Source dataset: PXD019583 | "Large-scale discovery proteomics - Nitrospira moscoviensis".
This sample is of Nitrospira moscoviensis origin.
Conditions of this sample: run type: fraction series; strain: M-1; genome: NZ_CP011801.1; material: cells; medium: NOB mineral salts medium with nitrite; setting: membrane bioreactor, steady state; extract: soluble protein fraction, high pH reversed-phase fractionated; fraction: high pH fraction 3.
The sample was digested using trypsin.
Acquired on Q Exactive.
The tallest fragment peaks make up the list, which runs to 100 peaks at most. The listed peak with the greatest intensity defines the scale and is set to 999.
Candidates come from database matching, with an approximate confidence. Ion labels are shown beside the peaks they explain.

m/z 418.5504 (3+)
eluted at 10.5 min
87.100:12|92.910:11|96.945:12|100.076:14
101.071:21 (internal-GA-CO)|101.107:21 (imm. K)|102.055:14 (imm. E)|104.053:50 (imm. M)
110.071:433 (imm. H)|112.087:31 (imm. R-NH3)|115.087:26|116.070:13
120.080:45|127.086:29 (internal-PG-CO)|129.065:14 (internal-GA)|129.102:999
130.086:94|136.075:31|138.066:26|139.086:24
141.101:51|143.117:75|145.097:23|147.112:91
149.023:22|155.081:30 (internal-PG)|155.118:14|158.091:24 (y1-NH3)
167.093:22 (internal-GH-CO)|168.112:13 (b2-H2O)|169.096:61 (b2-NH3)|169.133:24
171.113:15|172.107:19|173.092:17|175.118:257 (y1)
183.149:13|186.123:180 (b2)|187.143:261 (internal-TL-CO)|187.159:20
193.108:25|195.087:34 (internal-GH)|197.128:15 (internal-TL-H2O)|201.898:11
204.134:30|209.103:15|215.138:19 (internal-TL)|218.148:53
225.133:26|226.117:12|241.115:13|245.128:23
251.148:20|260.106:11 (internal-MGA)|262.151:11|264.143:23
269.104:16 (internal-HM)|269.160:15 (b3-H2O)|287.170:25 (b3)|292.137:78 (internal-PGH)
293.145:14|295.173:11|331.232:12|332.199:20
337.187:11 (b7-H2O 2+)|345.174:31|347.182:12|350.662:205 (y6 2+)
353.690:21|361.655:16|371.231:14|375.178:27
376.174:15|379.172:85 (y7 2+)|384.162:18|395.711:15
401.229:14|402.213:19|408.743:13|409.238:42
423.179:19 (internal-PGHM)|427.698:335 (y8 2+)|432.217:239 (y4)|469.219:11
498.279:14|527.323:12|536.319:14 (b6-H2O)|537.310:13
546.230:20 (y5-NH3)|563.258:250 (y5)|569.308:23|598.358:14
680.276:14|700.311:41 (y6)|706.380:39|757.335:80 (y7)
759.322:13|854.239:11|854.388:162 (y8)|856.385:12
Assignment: GKTLPGHMGAER (near certain, 99%)
Modified residues: none
Elemental formula: C52H88N18O16S
Matched intensity: 56%
Backbone bonds with an ion: 8 of 11
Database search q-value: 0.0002
From protein: Large ribosomal subunit protein uL3 (rplC, A0A0K2G9U3)
Residues: 155-166
Organism: Nitrospira moscoviensis